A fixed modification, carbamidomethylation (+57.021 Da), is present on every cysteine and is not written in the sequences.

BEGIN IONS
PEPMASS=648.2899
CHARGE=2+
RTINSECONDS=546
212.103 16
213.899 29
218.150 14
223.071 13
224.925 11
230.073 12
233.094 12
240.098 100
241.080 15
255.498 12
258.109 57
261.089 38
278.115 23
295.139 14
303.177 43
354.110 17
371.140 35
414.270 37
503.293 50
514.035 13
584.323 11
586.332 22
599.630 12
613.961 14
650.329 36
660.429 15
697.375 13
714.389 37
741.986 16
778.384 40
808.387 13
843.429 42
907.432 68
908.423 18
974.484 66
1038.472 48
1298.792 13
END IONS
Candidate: EQMEQM(ox)K(lac)QR, probability 75%
Peak assignments: 233.09 is internal ME-CO, 240.10 is b2-H2O+, 241.08 is b2-NH3+, 258.11 is b2+, 261.09 is internal ME, 303.18 is y2+, 371.14 is b3-H2O+, 503.29 is y3+, 586.33 is y4-CH4SO+, 650.33 is y4+, 714.39 is y5-CH4SO+, 778.38 is y5+, 843.43 is y6-CH4SO+, 907.43 is y6+, 1038.47 is y7+

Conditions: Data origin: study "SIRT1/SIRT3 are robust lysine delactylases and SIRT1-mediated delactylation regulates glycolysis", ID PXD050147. Sample: Homo sapiens. Proteins were cut into peptides with trypsin. MS/MS on Q Exactive HF, fragmentation by HCD.